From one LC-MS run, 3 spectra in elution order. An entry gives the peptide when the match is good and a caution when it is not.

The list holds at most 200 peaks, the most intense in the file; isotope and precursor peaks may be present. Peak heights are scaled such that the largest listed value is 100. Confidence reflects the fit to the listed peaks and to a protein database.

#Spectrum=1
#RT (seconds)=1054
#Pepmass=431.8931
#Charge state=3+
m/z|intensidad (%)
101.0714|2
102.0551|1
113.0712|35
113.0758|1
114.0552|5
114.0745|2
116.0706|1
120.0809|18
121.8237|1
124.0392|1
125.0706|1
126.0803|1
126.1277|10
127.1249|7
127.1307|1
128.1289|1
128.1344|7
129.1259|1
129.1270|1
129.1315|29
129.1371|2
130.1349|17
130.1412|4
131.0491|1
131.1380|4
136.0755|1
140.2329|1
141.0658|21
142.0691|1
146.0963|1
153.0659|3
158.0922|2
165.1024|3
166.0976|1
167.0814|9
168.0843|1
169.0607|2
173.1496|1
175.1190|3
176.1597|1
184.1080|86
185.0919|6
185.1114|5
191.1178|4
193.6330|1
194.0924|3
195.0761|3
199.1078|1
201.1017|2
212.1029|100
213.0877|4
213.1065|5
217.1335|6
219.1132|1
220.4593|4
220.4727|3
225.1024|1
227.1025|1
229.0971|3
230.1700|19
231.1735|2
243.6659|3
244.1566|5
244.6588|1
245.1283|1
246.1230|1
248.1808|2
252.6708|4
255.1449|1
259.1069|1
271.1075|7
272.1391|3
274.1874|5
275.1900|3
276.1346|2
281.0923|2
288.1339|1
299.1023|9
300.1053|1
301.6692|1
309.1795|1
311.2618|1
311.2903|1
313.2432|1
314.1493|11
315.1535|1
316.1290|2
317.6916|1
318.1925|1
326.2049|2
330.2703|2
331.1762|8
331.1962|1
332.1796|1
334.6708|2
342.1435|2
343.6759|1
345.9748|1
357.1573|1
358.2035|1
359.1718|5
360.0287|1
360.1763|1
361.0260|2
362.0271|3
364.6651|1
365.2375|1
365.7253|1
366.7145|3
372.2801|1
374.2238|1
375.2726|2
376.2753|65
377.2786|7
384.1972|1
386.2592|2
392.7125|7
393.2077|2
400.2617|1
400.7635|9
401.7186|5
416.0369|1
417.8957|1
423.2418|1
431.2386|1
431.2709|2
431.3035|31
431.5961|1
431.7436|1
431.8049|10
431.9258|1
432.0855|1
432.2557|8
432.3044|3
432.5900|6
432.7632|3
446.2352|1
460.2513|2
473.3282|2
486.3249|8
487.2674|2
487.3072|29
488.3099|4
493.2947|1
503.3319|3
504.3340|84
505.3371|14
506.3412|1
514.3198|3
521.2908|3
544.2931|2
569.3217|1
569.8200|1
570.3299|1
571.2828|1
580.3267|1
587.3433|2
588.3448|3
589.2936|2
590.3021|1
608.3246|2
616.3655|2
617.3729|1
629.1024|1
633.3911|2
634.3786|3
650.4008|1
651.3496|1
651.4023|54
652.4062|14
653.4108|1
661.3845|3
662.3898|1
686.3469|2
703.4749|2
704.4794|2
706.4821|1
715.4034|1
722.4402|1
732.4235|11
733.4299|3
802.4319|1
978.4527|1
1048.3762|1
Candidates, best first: {"[TMT6plex]-GSFSPETSPR": "90%"}
Species: Oceanidesulfovibrio marinus | Residues the ladder does not order: G1-S2, T7-P9
Matched peaks:
- reporter ion, 129.1315
- intact tag, 230.1700
- immonium F, 120.0809
- reporter ion, 130.1349
- reporter ion, 126.1277
- reporter ion, 128.1344
- reporter ion, 127.1249
- reporter ion, 130.1412
- reporter ion, 131.1380
- b(3), 521.2908
- y(1), 175.1190
- b(4), 608.3246
- y(4), 460.2513
- y(1)-NH3, 158.0922
- intact tag M+1, 231.1735
- y(6), 686.3469
- y(6)-H2O++, 334.6708
- y(5), 589.2936
- reporter ion, 129.1371
- reporter ion, 128.1289
- y(5) M+1, 590.3021
- reporter ion, 127.1307
- y(5)-H2O, 571.2828
- y(2)-NH3, 255.1449
- a(4), 580.3267
- a(3), 493.2947
- y(6)++, 343.6759
- reporter ion, 129.1259
- b(2), 374.2238
- immonium E, 102.0551
- reporter ion, 129.1270

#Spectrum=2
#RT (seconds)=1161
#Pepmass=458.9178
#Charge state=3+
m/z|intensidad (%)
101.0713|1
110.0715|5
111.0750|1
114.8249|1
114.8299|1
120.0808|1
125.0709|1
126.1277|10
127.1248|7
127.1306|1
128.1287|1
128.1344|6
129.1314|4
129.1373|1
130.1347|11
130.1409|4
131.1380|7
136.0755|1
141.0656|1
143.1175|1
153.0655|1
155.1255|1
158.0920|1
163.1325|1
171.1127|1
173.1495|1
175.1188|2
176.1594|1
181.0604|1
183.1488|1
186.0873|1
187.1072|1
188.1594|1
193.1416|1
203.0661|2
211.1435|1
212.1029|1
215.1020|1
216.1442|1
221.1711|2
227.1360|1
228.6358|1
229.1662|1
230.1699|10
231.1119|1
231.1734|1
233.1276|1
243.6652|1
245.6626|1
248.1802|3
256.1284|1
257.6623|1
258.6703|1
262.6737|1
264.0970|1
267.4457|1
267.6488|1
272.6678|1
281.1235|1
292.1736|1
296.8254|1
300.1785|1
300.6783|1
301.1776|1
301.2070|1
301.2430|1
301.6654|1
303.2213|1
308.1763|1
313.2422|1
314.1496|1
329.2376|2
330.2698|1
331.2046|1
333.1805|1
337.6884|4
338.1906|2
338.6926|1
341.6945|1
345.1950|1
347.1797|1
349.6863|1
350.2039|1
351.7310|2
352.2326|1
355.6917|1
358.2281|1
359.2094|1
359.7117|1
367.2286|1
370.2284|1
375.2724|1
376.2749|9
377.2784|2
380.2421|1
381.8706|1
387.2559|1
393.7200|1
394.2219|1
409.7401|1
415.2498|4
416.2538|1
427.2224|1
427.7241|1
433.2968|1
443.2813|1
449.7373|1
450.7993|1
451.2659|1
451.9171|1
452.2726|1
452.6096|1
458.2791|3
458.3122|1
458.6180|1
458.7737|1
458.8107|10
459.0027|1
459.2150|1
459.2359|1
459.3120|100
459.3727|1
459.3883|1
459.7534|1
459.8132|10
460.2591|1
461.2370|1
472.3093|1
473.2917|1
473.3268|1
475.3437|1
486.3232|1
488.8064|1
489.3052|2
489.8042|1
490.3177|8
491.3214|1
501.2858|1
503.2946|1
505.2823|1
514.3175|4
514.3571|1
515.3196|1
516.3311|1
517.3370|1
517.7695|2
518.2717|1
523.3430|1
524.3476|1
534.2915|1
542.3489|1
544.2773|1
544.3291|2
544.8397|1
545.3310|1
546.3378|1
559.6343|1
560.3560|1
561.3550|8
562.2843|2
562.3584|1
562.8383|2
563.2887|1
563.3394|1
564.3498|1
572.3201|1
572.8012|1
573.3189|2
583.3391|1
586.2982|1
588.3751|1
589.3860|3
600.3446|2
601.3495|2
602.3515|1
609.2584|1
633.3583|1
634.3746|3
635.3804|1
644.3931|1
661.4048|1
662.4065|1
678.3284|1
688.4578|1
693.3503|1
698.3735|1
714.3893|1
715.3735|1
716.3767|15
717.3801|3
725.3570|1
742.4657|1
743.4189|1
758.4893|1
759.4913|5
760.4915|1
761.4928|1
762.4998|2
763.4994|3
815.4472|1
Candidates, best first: {"[TMT6plex]-AC[Carbamidomethyl]TVNPSQIR": "75%", "something else": "25%"}
Matched peaks:
- reporter ion, 130.1347
- reporter ion, 126.1277
- intact tag, 230.1699
- reporter ion, 127.1248
- reporter ion, 131.1380
- reporter ion, 128.1344
- reporter ion, 129.1314
- reporter ion, 130.1409
- y(1), 175.1188
- y(5), 600.3446
- b(3), 562.2843
- y(6), 714.3893
- b(2), 461.2370
- reporter ion, 127.1306
- b(3)-H2O, 544.2773
- intact tag M+1, 231.1734
- reporter ion, 129.1373
- y(1)-NH3, 158.0920
- immonium Q, 101.0713
- reporter ion, 128.1287
- y(4), 503.2946
- a(3), 534.2915
- y(5)++, 300.6783
- b(3) M+1, 563.2887
- b(1), 301.2070

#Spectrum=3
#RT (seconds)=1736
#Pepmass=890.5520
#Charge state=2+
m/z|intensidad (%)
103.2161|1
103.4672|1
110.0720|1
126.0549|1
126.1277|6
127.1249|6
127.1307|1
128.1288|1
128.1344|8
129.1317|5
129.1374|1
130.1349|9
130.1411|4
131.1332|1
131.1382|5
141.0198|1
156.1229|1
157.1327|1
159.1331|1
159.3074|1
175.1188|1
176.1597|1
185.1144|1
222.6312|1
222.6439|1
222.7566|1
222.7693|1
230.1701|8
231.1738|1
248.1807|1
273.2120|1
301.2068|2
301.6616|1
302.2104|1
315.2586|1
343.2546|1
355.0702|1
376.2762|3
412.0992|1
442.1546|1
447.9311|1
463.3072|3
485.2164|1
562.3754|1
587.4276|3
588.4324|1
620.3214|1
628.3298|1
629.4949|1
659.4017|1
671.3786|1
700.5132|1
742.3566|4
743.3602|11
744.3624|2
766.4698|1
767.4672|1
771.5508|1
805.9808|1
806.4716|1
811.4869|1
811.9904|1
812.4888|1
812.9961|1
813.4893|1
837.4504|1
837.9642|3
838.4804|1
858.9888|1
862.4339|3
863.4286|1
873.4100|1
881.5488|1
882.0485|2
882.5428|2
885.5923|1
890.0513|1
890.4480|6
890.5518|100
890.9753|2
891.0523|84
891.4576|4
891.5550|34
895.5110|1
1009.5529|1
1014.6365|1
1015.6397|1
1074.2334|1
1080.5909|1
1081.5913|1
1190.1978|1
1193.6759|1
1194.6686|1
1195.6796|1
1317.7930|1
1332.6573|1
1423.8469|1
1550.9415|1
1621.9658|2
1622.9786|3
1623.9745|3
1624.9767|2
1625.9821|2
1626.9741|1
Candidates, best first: {"[TMT6plex]-K[TMT6plex]LANEGFVSK[TMT6plex]": "99%"}
Species: Oceanidesulfovibrio marinus | Residues the ladder does not order: G6-F7
Matched peaks:
- p++, 890.5518
- p++ M+1, 891.0523
- p++ M+2, 891.5550
- reporter ion, 130.1349
- intact tag, 230.1701
- reporter ion, 128.1344
- reporter ion, 126.1277
- reporter ion, 127.1249
- reporter ion, 129.1317
- reporter ion, 131.1382
- reporter ion, 130.1411
- y(2), 463.3072
- b(1), 587.4276
- y(1), 376.2762
- p-H2O++ M+1, 882.0485
- p-H2O++ M+2, 882.5428
- b(2), 700.5132
- p-H2O++, 881.5488
- y(8), 1080.5909
- y(3), 562.3754
- b(5), 1014.6365
- y(9), 1193.6759
- b(8), 1317.7930
- b(1) M+1, 588.4324
- y(5), 766.4698
- reporter ion, 128.1288
- b(4), 885.5923
- reporter ion, 127.1307
- reporter ion, 129.1374
- y(5) M+1, 767.4672
- y(6), 895.5110
- b(5) M+1, 1015.6397
- y(7), 1009.5529
- reporter ion, 131.1332
- y(8) M+1, 1081.5913
- b(3), 771.5508
- b(8)++, 659.4017
- intact tag M+1, 231.1738

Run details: The specimen is from Oceanidesulfovibrio marinus. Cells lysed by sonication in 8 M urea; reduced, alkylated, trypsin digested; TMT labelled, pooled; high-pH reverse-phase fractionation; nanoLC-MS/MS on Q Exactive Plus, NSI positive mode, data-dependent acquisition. Sample details: run type: fraction series; strain: CS1; material: cells. Enzyme used for proteolysis: trypsin. Instrument and fragmentation method: Q Exactive Plus, HCD.